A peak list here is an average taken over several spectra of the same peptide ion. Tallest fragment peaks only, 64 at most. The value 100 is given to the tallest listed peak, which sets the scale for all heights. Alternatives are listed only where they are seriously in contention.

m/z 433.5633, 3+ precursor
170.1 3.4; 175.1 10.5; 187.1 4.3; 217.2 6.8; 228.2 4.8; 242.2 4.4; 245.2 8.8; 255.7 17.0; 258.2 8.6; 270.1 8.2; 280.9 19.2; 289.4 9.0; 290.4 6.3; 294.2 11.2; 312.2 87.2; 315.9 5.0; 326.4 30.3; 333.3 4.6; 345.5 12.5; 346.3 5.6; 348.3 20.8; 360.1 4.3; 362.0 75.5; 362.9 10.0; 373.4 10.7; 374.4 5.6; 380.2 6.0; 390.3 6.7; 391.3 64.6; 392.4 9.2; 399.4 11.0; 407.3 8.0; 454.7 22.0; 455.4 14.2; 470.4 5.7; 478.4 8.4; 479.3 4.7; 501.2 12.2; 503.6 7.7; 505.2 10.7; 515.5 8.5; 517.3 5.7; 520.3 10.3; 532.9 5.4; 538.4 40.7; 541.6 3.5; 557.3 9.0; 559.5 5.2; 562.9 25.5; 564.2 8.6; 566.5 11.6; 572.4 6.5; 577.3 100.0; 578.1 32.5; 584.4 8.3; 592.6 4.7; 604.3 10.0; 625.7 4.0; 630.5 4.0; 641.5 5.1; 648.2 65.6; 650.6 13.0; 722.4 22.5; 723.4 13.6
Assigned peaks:
y1	175.1
y4	577.3
y4(2+)	289.4
y5	648.2
b2	294.2
b4	538.4
b5(2+)	326.4
b6	722.4
b6(2+)	362.0
b8(2+)	505.2
b9(2+)	562.9
b4-18	520.3
y3 or b3	391.3
y7(2+) or b7(2+)	454.7
b6 isotope	723.4
Best candidate: HRPFIAWTDR [99%]
Monoisotopic mass: 1297.6680 Da | Share of listed intensity explained: 51% | Bond coverage: 6 of 9 | Source protein: Deoxyribodipyrimidine photo-lyase (phrB, P00914) | Protein positions: 295-304

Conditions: Sample: Escherichia coli. The method of fragmentation was CID. Expect fragment mass errors of up to 0.5 m/z.